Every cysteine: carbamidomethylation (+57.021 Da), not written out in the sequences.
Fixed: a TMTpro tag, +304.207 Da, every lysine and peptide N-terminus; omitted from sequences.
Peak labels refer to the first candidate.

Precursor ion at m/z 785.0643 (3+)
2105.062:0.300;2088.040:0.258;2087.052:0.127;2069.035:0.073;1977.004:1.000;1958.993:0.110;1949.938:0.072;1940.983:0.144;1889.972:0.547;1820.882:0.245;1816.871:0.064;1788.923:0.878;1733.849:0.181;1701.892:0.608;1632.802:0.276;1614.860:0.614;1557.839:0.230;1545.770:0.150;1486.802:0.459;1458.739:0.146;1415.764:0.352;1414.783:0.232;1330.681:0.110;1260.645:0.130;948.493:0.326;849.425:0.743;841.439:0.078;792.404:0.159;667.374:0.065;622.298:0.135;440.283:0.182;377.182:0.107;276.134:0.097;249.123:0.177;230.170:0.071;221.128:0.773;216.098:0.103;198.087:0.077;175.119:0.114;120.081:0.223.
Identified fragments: {"y1": 175.119, "y5": 622.298, "y7": 792.404, "y8": 849.425, "y9": 948.493, "F immonium": 120.081}
Candidates:
1. TFQSTSSGAAYVGGICSLSR, fairly high
Elemental formula: C94[13C]7H162N26[15N]2O34S | Theoretical neutral mass: 2352.1705 Da | Matched intensity: 16% | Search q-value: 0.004 | Protein match: ADAM metallopeptidase domain 11 (Adam11, D4A6U1) | Residues: 299-318 | Order taken from the database: T1-Y11, G14-I15, C16-S19

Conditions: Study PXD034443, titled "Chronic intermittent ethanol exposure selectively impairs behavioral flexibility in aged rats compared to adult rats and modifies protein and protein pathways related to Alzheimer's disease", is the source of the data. This sample is of Rattus norvegicus origin. Sample details: material: hippocampus; time: young adult (8 weeks old at start); tmt mix: ethanol gavage and water gavage rats; fraction: 9. Protein cleavage by trypsin. The instrument in this experiment was Q Exactive HF.